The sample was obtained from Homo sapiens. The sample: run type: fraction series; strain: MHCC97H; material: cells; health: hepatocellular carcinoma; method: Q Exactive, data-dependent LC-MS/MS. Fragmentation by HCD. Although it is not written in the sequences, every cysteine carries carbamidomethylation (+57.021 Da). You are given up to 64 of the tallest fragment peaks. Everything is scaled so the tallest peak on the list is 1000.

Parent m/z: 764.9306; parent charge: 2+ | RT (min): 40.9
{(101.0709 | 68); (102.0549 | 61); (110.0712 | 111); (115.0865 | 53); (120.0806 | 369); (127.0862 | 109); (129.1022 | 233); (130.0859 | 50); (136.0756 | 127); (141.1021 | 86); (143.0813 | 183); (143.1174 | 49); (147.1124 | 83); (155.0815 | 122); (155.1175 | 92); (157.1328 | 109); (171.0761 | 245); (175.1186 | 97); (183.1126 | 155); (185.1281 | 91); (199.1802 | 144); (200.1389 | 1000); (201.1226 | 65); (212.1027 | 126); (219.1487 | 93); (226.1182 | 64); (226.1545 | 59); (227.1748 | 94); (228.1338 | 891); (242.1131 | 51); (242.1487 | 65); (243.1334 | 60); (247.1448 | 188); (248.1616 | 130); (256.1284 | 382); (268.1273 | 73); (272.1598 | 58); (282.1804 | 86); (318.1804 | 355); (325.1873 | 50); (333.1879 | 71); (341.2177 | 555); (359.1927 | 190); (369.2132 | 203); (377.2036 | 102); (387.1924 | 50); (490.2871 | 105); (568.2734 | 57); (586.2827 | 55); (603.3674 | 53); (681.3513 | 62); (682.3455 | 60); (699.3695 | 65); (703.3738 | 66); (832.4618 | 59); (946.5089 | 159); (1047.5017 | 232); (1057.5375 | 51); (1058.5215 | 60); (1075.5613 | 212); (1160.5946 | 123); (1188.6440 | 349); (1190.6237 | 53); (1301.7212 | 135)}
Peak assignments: 147.1124: y1+ | 248.1616: y2+ | 377.2036: y3+ | 490.2871: y4+ | 603.3674: y5+ | 832.4618: y7+ | 946.5089: y8+ | 1075.5613: y9+ | 1188.6440: y10+ | 1301.7212: y11+ | 228.1338: b2+ | 341.2177: b3+ | 129.1022: y1-H2O+ | 130.0859: y1-NH3+ | 359.1927: y3-H2O+ | 1057.5375: y9-H2O+ | 1058.5215: y9-NH3+ | 200.1389: a2+ | 199.1802: internal-LI-CO | 227.1748: internal-LI | 242.1487: internal-QL | 243.1334: internal-LE | 101.0709: imm(Q) | 102.0549: imm(E)
ID: NLILENTQLLETK
Probability: 0.99
Mods: none; Molecular formula: C67H117N17O23; Error: -2.7 ppm; Protein match: C-Jun-amino-terminal kinase-interacting protein 4 (SPAG9, O60271); Location: 412-424; Taxon: Homo sapiens